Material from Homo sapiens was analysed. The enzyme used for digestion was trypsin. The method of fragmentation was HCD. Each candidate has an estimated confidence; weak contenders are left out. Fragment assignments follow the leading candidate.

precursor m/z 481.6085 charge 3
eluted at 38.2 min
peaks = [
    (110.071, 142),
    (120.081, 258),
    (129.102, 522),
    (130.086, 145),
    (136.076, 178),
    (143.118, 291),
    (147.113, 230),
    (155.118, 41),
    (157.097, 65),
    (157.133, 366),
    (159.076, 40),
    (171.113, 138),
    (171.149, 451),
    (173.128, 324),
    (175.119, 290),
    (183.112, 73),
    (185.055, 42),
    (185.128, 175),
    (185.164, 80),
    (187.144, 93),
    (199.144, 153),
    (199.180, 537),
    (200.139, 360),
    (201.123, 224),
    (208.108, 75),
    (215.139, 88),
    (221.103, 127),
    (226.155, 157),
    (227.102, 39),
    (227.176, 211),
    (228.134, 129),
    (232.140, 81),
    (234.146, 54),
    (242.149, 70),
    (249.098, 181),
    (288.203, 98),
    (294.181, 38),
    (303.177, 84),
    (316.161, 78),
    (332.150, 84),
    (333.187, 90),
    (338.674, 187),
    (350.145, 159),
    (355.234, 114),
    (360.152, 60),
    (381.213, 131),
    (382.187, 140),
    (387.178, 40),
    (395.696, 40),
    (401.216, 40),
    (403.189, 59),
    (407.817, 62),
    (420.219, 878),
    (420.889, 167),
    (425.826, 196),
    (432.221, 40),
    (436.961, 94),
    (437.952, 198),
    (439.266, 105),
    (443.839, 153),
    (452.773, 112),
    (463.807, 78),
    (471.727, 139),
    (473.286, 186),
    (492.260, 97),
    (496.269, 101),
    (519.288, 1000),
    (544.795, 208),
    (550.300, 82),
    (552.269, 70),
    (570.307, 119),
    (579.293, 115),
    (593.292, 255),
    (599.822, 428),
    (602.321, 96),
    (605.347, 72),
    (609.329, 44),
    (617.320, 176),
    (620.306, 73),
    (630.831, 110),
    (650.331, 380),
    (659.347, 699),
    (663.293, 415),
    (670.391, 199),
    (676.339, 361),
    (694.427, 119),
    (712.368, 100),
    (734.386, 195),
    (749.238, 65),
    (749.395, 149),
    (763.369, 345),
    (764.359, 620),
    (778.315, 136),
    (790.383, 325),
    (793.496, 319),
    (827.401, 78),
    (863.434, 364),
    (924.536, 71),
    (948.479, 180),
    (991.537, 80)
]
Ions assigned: y1 +R (175.119), y2 +G (232.140), y3 +T (333.187), y4 +S (420.219), y5 +V (519.288), y6 +M (650.331), y7 +V (749.395), y8 +N (863.434), y8 2+ (432.221), y9 +K (991.537), y9 2+ (496.269), y10 2+ +P (544.795), b2 +LL (227.176), b3 +Q (355.234), b6 +PKN (694.427), b7 +V (793.496), b8 +M (924.536), y3-NH3 (316.161), y4-NH3 (403.189), y11-H2O 2+ (599.822), a2 (199.180), internal PKNV (439.266), internal PKNVM (570.307)
What it could be:
1. LLQPKNVMVSTGR (prob. 99%)
Neutral mass: 1441.804 Da
Order taken from the database: none